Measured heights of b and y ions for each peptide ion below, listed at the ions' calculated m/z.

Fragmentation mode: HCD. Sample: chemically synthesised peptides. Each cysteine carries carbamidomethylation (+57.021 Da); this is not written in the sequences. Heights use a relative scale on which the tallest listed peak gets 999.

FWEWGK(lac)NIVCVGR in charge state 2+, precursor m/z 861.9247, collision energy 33
[175.12, 637] y1, [232.14, 504] y2, [331.21, 222] y3, [334.15, 999] b2, [463.20, 337] b3, [1074.57, 460] y9

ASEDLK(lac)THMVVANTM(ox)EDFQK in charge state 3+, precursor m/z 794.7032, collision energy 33
[147.11, 914] y1, [159.08, 999] b2, [275.17, 470] y2, [288.12, 111] b3, [403.15, 482] b4, [409.20, 91] b7(2+), [422.24, 649] y3, [457.70, 118] y7(2+), [477.73, 407] b8(2+), [537.27, 465] y4
[550.24, 227] y9(2+), [666.31, 499] y5, [783.36, 176] y13(2+), [813.34, 473] y6, [817.39, 134] b7, [914.39, 376] y7, [933.94, 122] y15(2+), [954.45, 281] b8, [1028.44, 567] y8, [1048.00, 236] y17(2+)
[1085.49, 855] b9, [1099.47, 917] y9, [1112.52, 174] y18(2+), [1156.03, 155] y19(2+), [1184.56, 680] b10, [1198.54, 684] y10, [1283.63, 388] b11, [1297.61, 289] y11, [1428.65, 236] y12

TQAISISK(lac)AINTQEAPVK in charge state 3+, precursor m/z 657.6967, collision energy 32
[147.11, 737] y1, [230.11, 999] b2, [301.15, 615] b3, [336.19, 101] y6(2+), [343.23, 718] y3, [386.71, 12] y7(2+), [414.27, 614] y4, [443.74, 80] y8(2+), [500.28, 241] y9(2+), [501.27, 253] b5
[543.31, 246] y5, [614.35, 410] b6, [635.85, 129] y11(2+), [671.37, 166] y6, [772.42, 395] y7, [886.46, 651] y8, [972.54, 62] b9, [999.55, 364] y9, [1070.58, 169] y10, [1270.70, 11] y11
[1357.73, 13] y12

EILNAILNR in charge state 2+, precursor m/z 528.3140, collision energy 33
[175.12, 290] y1, [243.13, 372] b2, [289.16, 160] y2, [402.25, 647] y3, [515.33, 468] y4, [541.30, 35] b5, [586.37, 636] y5, [700.41, 999] y6, [813.49, 979] y7